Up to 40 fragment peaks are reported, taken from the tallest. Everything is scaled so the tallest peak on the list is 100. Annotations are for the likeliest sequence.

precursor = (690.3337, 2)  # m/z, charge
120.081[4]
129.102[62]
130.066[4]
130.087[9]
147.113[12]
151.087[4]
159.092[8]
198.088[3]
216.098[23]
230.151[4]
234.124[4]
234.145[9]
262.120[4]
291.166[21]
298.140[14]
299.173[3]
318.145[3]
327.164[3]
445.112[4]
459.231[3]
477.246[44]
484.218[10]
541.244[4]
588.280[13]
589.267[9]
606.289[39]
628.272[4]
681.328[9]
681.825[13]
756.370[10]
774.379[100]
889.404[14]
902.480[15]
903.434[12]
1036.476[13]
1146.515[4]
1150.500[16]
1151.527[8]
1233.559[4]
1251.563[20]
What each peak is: 147.113 is y1 | 234.145 is y2 | 291.166 is y3 | 477.246 is y4 | 889.404 is y8 | 1036.476 is y9 | 1251.563 is y11 | 230.151 is b2 | 606.289 is b5 | 774.379 is b7 | 1146.515 is b10 | 1233.559 is b11 | 129.102 is y1-18 | 130.087 is y1-17 | 459.231 is y4-18 | 327.164 is b3-17 | 588.280 is b5-18 | 589.267 is b5-17 | 756.370 is b7-18 | 681.328 is p-18(2+) | 681.825 is p-17(2+) | 198.088 is TN-18 internal | 216.098 is TN internal | 234.124 is NF-28 internal | 262.120 is NF internal | 298.140 is PAE internal | 484.218 is PAEW internal | 541.244 is PAEWG internal | 628.272 is PAEWGS internal | 120.081 is F immonium | 159.092 is W immonium
Best hit: KTNFDPAEWGSK (very strong, 99%)
Explained intensity: 87%; Organism: Homo sapiens; Neutral mass: 1378.653 Da; Order taken from the database: P6-A7

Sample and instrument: Sample species: Homo sapiens. The method of fragmentation was HCD.